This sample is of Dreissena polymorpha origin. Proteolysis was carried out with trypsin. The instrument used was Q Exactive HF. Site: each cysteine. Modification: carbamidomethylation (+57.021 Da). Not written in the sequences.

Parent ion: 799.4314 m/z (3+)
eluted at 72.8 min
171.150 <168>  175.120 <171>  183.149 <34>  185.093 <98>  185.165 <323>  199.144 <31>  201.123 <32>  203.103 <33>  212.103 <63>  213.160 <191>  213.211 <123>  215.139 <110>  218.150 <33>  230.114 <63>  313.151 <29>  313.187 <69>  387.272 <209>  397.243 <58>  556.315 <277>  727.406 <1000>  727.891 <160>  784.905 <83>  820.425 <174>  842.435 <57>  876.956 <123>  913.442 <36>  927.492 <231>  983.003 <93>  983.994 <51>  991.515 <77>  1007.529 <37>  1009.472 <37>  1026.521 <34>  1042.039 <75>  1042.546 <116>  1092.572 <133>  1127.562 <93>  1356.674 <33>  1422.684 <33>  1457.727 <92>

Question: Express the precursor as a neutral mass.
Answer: Take the m/z, subtract 1.00728, multiply what remains by 3, and you get 2395.272 Da.

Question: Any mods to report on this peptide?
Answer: No, none.

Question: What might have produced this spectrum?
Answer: VLTTQTLADINDLRDPGADIVR
Match probability: 0.99

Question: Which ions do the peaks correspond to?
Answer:
y1+	175.120
y3+	387.272
y7+	727.406
y8+	842.435
y10++	556.315
y14++	784.905
y15++	820.425
y16++	876.956
y17++	927.492
y18++	991.515
y19++	1042.039
y20++	1092.572
b2+	213.160
y18-NH3++	983.003
b4-H2O+	397.243
a2+	185.165
int TT-H2O	185.093
int TT	203.103
int TQ-H2O	212.103
int LT	215.139
int TQ	230.114
y19++ 13C	1042.546

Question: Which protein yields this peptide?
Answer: Uncharacterized protein (DPMN_149128, A0A9D4J4F7), residues 43 to 64.

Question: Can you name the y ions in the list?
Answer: y1, y3, y7, y8, y10, y14, y15, y16, y17, y18, y19 and y20.

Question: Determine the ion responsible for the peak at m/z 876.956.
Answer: The ion at m/z 876.956 is y16++, corresponding to the last 16 residues (LADINDLRDPGADIVR), charge 2+.